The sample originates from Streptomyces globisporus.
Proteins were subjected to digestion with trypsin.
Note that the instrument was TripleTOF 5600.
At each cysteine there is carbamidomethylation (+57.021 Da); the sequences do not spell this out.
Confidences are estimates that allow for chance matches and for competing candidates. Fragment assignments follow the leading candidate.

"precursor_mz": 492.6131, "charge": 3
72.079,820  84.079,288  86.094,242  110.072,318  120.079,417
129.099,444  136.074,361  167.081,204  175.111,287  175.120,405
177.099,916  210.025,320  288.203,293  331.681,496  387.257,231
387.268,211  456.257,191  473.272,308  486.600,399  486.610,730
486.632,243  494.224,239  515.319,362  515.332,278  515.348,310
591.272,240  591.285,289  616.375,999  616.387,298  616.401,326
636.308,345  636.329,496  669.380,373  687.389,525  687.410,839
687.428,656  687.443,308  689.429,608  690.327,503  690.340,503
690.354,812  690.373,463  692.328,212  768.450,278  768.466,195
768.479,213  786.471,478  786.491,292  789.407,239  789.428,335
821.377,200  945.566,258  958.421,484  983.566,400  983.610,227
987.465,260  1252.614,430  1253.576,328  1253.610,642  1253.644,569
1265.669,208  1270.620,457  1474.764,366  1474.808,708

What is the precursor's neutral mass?
1474.817 Da, obtained as 3 × (m/z − 1.00728).

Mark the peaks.
72.079: Imm-V; 84.079: Imm-K-NH3; 86.094: Imm-L/I; 136.074: Imm-Y; 175.120: y1; 288.203: y2; 387.268: y3; 486.610: precursor-H2O^3; 494.224: b4; 515.332: y4; 591.272: b5; 616.375: y5; 687.410: y6; 690.340: b6; 768.479: y7-H2O; 786.491: y7; 789.407: b7

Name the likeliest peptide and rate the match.
1) SYKDPVVATQVLR | confident, 99%

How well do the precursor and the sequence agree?
Taking 492.6121 as the calculated m/z, the error equals +2.1 ppm.

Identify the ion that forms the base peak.
m/z 616.375: y5, the last 5 residues (TQVLR), charge 1+.